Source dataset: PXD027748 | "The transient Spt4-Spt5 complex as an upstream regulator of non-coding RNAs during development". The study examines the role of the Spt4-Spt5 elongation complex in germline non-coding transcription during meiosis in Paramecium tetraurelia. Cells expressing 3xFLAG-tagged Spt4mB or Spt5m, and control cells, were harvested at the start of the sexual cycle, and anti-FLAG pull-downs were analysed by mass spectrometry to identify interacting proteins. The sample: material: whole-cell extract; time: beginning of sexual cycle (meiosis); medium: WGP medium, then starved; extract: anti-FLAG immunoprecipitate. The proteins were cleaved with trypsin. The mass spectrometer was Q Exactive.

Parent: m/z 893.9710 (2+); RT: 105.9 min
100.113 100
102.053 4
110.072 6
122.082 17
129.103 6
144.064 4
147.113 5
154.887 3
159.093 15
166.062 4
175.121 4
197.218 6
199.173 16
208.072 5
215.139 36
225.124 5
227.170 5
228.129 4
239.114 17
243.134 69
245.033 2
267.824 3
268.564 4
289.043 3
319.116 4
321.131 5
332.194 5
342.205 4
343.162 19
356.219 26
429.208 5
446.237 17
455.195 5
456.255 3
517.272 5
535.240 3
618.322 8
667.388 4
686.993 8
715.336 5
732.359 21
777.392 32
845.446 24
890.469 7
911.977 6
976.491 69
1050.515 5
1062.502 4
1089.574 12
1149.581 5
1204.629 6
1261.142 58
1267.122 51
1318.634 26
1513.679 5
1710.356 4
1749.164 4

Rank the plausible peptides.
ELIIDNIMLNTANGQK
Estimated confidence: 0.99

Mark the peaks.
102.05 a(1)+ | 129.10 y(1)-H2O+ | 147.11 y(1)+ | 215.14 a(2)+ | 225.12 b(2)-H2O+ | 243.13 b(2)+ | 332.19 y(3)+ | 342.21 int. IID | 343.16 int. IDN | 356.22 b(3)+ | 429.21 y(4)-NH3+ | 446.24 y(4)+ | 517.27 y(5)+ | 618.32 y(6)+ | 715.34 y(7)-NH3+ | 732.36 y(7)+ | 845.45 y(8)+ | 976.49 y(9)+ | 1089.57 y(10)+ | 1318.63 y(12)+

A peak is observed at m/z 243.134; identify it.
It is b(2)+ at m/z 243.134: the first 2 residues (EL), charge 1+.

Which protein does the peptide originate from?
DNA-directed RNA polymerase subunit beta (GSPATT00010750001, A0CUT2), residues 902 to 917 (other genes whose proteins hold it: 1).